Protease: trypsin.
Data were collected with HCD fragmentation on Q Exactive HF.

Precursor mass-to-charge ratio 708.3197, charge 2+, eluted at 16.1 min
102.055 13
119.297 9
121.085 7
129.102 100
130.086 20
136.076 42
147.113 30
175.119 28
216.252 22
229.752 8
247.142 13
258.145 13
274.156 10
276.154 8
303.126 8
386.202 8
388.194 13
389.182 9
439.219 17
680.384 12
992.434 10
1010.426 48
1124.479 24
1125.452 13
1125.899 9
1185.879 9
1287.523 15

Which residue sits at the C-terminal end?
Lysine, symbol K.

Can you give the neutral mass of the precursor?
1414.625 Da. Working: subtract the proton mass 1.00728 from the m/z, then multiply by 2.

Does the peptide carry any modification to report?
No, none.

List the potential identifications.
KYNPSEEEYEK
Posterior probability: 0.99

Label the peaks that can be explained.
immonium E 102.055; y1-18 129.102; y1-17 130.086; immonium Y 136.076; y1 147.113; y2-18 258.145; b2-18 274.156; y2 276.154; b3-18 388.194; b3-17 389.182; y3 439.219; y8-18 992.434; y8 1010.426; y9 1124.479; y10 1287.523

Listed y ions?
y1, y2, y3, y8, y9 and y10.

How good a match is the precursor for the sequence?
The expected m/z is 708.3199, making the error -0.3 ppm.

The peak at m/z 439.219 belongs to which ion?
Peak m/z 439.219 -> y3: the last 3 residues (YEK), charge 1+.

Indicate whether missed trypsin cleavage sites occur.
1, after K1.